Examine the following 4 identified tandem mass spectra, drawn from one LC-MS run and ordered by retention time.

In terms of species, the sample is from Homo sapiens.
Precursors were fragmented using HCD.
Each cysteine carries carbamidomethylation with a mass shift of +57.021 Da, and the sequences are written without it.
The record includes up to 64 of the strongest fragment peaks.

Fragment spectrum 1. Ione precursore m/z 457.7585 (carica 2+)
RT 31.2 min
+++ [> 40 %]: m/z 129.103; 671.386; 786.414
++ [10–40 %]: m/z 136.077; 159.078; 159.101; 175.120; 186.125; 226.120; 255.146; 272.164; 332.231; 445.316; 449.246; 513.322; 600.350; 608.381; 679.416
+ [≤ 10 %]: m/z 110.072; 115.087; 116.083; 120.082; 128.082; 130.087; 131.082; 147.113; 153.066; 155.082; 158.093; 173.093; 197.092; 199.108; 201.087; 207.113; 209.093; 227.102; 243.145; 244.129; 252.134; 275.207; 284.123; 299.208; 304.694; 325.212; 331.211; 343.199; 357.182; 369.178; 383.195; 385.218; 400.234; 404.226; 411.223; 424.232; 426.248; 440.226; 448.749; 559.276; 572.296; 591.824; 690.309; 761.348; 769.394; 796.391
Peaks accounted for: {"AS-CO internal": 131.082, "y1-NH3": 158.093, "AS internal": 159.078, "y1": 175.120, "b2-H2O": 226.120, "b2-NH3": 227.102, "b2": 244.129, "y2-NH3": 255.146, "ASL internal": 272.164, "y3": 400.234, "precursor-H2O^2": 448.749, "precursor-NH3^2": 449.246, "y4": 513.322, "y5": 600.350, "y6": 671.386, "y7-NH3": 769.394, "y7": 786.414}
First choice: KDASLQPR 99%
Molecular formula: C38H67N13O13 | Source protein: E3 ubiquitin-protein ligase RNF114 (RNF114, Q9Y508) | Measured neutral mass: 913.502 Da

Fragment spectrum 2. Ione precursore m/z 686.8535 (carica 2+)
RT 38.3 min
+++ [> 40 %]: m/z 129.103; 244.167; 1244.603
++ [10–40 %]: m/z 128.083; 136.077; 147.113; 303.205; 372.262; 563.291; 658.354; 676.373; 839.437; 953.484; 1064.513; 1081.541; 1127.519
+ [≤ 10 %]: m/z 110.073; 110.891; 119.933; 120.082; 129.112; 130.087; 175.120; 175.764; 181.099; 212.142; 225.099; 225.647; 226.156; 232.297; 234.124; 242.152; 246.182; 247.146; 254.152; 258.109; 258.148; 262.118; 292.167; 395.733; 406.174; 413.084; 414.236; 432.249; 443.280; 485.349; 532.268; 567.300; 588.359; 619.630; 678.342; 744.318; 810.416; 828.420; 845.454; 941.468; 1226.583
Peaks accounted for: {"y1-H2O": 129.103, "y1-NH3": 130.087, "immonium Y": 136.077, "y1": 147.113, "y2": 246.182, "b2": 292.167, "y3": 303.205, "YQN internal": 406.174, "y4-H2O": 414.236, "y4": 432.249, "y9-H2O^2": 532.268, "y5": 563.291, "y6-H2O": 658.354, "y6": 676.373, "precursor-NH3^2": 678.342, "b6": 810.416, "y7": 839.437, "b7": 941.468, "y8": 953.484, "y9-NH3": 1064.513, "y9": 1081.541, "b9": 1127.519, "b10": 1226.583, "y10": 1244.603}
First choice: KYQNYIMEGVK 99%
Molecular formula: C62H97N15O18S | Source protein: E3 ubiquitin-protein ligase RNF114 (RNF114, Q9Y508) | Measured neutral mass: 1371.692 Da

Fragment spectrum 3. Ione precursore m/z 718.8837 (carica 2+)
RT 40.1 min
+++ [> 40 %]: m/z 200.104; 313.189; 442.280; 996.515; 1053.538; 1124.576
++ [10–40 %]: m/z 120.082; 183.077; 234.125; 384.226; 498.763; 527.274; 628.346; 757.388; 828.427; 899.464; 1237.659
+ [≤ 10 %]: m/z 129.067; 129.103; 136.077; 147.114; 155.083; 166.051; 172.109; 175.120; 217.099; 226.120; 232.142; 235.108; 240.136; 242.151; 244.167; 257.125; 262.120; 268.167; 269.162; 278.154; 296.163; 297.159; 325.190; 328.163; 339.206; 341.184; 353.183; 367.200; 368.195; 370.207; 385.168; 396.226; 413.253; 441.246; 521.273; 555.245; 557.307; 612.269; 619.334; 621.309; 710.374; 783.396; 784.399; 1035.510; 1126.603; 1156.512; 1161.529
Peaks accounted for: {"AG internal": 129.067, "GP internal": 155.083, "a2": 172.109, "y1": 175.120, "b2-NH3": 183.077, "b2": 200.104, "AGP internal": 226.120, "y2": 232.142, "PAA internal": 240.136, "QL internal": 242.151, "PLG internal": 268.167, "b3-NH3": 296.163, "AGPA internal": 297.159, "b3": 313.189, "LAGP internal": 339.206, "b4-NH3": 367.200, "b4": 384.226, "a5": 413.253, "b5": 441.246, "y4": 442.280, "y10^2": 498.763, "b6-NH3": 521.273, "y11^2": 527.274, "PAAEAD internal": 555.245, "y5": 557.307, "y13^2": 619.334, "y6": 628.346, "precursor-NH3^2": 710.374, "y7": 757.388, "y8": 828.427, "y9": 899.464, "y10": 996.515, "y11": 1053.538, "y12": 1124.576, "y13": 1237.659}
First choice: AQLAGPAAEADPLGR 99%
Molecular formula: C61H101N19O21 | Source protein: E3 ubiquitin-protein ligase RNF114 (RNF114, Q9Y508) | Measured neutral mass: 1435.753 Da

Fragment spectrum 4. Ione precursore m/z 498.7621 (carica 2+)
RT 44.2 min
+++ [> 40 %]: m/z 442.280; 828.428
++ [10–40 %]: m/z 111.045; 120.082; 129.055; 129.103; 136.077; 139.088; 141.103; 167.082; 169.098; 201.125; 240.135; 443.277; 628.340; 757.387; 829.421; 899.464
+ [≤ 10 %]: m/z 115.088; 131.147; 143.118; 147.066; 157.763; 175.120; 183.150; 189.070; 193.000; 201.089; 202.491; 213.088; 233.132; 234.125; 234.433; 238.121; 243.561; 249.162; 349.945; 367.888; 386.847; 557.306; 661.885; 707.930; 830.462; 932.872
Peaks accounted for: {"a2": 141.103, "b2": 169.098, "y1": 175.120, "AE internal": 201.089, "DP internal": 213.088, "b3": 240.135, "y4": 442.280, "y5": 557.306, "y6": 628.340, "y7": 757.387, "y8": 828.428, "y9": 899.464}
First choice: PAAEADPLGR 99%
Molecular formula: C42H69N13O15 | Source protein: E3 ubiquitin-protein ligase RNF114 (RNF114, Q9Y508) | Measured neutral mass: 995.510 Da